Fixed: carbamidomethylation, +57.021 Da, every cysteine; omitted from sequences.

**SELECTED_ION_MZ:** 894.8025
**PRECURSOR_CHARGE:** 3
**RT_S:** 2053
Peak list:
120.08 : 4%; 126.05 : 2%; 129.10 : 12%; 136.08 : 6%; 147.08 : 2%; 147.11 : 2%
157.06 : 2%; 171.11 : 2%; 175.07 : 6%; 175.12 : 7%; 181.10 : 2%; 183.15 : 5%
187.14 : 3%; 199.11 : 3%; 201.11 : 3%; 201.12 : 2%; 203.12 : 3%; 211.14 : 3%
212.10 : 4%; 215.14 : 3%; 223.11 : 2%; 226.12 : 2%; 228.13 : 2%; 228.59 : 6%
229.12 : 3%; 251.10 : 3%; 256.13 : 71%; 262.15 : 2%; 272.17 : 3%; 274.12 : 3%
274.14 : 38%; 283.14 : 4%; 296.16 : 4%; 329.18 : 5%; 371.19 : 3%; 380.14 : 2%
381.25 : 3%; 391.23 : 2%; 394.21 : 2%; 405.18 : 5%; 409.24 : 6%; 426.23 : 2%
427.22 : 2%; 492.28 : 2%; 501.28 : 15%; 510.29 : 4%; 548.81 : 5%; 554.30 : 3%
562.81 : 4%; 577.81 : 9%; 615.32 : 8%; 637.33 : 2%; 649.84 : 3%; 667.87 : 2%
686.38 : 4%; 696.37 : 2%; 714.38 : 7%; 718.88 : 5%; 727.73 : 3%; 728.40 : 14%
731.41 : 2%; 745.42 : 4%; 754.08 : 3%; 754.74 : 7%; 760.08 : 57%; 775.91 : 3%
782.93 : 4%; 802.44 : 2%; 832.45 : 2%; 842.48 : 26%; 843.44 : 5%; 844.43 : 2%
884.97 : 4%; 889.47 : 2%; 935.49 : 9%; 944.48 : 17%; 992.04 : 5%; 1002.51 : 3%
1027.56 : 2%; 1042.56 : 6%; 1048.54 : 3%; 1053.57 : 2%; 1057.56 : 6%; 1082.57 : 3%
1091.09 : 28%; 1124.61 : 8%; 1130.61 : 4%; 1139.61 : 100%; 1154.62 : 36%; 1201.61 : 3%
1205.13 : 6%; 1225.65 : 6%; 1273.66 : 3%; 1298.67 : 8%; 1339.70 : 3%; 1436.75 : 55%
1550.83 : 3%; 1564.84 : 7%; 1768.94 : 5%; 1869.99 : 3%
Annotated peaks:
1139.61 → y22^2
256.13 → b3-H2O
1436.75 → y14
274.14 → b3
1154.62 → y11
1091.09 → y21^2
944.48 → y9
501.28 → y5
728.40 → y7
935.49 → y18^2
577.81 → y11^2
615.32 → y6
175.12 → y1
1564.84 → y15
409.24 → int(PPTI)
1042.56 → y20^2
1205.13 → y23^2
1225.65 → y12
175.07 → b2
1057.56 → y10
405.18 → b4
718.88 → y14^2
843.44 → y8
992.04 → y19^2
183.15 → int(PL-CO)
1768.94 → y17
296.16 → int(PPT)
782.93 → y15^2
120.08 → imm(F)
283.14 → int(PNA)
1130.61 → y22-H2O^2
510.29 → int(PPTIT)
884.97 → y17^2
212.10 → int(PN)
1339.70 → y13
187.14 → int(TI-CO)
1869.99 → y18
211.14 → int(PL)
229.12 → int(DL)
215.14 → int(TI)
199.11 → int(PT)
147.08 → a2
201.12 → int(DL-CO)
262.15 → y2
157.06 → b2-H2O
171.11 → int(PT-CO)
228.13 → int(LN)
181.10 → int(PT-H2O)
427.22 → int(PLTD)
Best candidate: SSVMPPTITGFKPNAPLTDLNPAASR
Probability correct: 99%
Mods: none
Error: +0.4 ppm
Intensity explained: 68%
Protein match: Centrosome-associated protein 350 (CEP350, Q5VT06)
Location: 1280-1305
Order taken from the database: G10-F11, P22-A24

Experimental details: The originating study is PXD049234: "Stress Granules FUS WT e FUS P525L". Material from Homo sapiens was analysed. Sample details: material: stress granule immunoprecipitate; genotype: FUS P525L; treatment: anti-GFP pull-down (GFP-G3BP1); stress: sodium arsenite 0.5 mM. Cleaved with trypsin. Instrument used: Orbitrap Exploris 480. Fragmentation used: HCD.